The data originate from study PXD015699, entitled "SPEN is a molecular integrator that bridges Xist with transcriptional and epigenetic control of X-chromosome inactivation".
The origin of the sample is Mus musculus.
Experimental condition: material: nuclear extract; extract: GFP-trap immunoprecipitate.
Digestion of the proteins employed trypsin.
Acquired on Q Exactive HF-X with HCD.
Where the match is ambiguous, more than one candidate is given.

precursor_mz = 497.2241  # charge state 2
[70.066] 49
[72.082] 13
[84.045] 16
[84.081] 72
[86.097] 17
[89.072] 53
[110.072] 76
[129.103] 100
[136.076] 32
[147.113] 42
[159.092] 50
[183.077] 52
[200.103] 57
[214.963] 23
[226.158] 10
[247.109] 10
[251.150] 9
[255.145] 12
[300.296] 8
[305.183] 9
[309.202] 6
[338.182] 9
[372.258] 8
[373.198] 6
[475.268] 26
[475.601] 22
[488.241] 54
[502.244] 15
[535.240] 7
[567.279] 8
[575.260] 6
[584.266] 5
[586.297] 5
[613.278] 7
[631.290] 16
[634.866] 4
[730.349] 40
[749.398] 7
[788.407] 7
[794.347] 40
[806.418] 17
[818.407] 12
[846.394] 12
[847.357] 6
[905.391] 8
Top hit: AQYEEM[Oxidation]AK[Label:13C(6)15N(2)] (99%)
Modifications: oxidation on M6 and a heavy SILAC label on K8
Share of listed intensity explained: 28%
Ion assignments: 84.045 [imm E-H2O], 136.076 [imm Y], 183.077 [b2-NH3+], 200.103 [b2+], 309.202 [y3-CH4SO+], 373.198 [y3+], 502.244 [y4+], 613.278 [y5-H2O+], 631.290 [y5+], 730.349 [y6-CH4SO+], 794.347 [y6+], 905.391 [y7-NH3+]